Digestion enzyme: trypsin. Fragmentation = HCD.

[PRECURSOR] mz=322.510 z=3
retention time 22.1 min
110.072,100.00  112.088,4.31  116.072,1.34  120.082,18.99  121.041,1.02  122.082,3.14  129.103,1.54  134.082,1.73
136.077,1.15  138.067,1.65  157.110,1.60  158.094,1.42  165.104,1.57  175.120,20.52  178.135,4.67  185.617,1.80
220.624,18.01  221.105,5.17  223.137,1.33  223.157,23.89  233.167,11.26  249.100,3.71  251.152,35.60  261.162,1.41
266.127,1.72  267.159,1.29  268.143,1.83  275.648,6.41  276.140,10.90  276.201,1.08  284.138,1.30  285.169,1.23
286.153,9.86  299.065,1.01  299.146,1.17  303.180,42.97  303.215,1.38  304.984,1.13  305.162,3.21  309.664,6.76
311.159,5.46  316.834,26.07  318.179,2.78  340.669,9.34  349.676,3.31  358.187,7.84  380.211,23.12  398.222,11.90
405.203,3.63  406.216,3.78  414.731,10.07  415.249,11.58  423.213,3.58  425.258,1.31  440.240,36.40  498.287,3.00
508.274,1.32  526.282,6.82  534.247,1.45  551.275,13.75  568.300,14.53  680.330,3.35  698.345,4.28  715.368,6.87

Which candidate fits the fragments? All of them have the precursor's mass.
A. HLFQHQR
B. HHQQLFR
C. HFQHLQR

Option A. b and y ions that find a matching peak: 11 for A, 4 for B and 3 for C.

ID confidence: confident, 99%
Ions assigned:
175.120 → y1
303.180 → y2
440.240 → y3
220.624 → y3 2+
568.300 → y4
715.368 → y5
358.187 → y5 2+
414.731 → y6 2+
251.152 → b2
398.222 → b3
526.282 → b4
157.110 → y1-H2O
158.094 → y1-NH3
285.169 → y2-H2O
286.153 → y2-NH3
423.213 → y3-NH3
551.275 → y4-NH3
276.140 → y4-NH3 2+
698.345 → y5-NH3
349.676 → y5-NH3 2+
406.216 → y6-NH3 2+
380.211 → b3-H2O
508.274 → b4-H2O
223.157 → a2
498.287 → a4
316.834 → parent-NH3 3+
233.167 → int(LF-CO)
261.162 → int(LF)
266.127 → int(QH)
110.072 → immonium H
112.088 → immonium R-NH3
120.082 → immonium F